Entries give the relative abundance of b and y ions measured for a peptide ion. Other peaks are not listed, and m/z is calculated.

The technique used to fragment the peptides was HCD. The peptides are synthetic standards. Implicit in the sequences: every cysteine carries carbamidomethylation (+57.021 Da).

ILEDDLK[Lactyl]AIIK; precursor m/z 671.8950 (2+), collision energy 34
mz 147.113 intensity 20 (y1)
mz 227.175 intensity 44 (b2)
mz 260.197 intensity 16 (y2)
mz 373.281 intensity 15 (y3)
mz 444.318 intensity 30 (y4)
mz 471.245 intensity 3 (b4)
mz 586.272 intensity 23 (b5)
mz 644.434 intensity 23 (y5)
mz 757.518 intensity 17 (y6)
mz 872.545 intensity 17 (y7)
mz 970.509 intensity 7 (b8)
mz 987.572 intensity 51 (y8)
mz 1116.615 intensity 100 (y9)
mz 1229.699 intensity 31 (y10)

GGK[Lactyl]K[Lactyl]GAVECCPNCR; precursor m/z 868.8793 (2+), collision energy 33
mz 115.050 intensity 3 (b2)
mz 175.119 intensity 10 (y1)
mz 315.166 intensity 100 (b3)
mz 515.282 intensity 14 (b4)
mz 572.304 intensity 8 (b5)
mz 643.341 intensity 16 (b6)
mz 742.409 intensity 7 (b7)
mz 871.452 intensity 3 (b8)

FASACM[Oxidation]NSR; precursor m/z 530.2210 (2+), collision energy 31
mz 175.119 intensity 9 (y1)
mz 219.113 intensity 100 (b2)
mz 262.118 intensity 1 (y4^2)
mz 262.151 intensity 9 (y2)
mz 306.145 intensity 18 (b3)
mz 376.194 intensity 11 (y3)
mz 377.182 intensity 3 (b4)
mz 523.229 intensity 29 (y4)
mz 885.323 intensity 1 (b8)